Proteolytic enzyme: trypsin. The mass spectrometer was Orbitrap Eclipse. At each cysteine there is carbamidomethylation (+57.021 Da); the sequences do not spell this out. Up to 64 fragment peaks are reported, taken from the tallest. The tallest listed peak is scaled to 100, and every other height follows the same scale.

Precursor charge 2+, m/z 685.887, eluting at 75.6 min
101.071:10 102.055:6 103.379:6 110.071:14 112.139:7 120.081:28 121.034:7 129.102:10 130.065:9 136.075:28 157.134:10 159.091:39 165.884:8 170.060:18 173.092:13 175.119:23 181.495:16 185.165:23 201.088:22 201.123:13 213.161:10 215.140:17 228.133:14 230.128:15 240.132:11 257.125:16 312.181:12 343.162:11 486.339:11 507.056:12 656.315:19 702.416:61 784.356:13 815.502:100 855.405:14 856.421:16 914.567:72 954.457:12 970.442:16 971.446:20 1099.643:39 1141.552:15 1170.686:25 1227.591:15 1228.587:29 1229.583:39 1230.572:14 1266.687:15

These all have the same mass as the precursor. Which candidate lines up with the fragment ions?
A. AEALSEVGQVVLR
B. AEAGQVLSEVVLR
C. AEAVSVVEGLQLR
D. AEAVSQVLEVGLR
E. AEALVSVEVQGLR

B, i.e. AEAGQVLSEVVLR. Series b and y, matched ions: 5 for A, 8 for B, 4 for C, 4 for D and 4 for E.

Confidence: 0.99
Fragment assignments:
815.50 y7
914.57 y8
702.42 y6
1099.64 y10
1170.69 y11
175.12 y1
201.09 b2
257.13 int(AGQ)
173.09 a2
486.34 y4
101.07 imm Q
102.06 imm E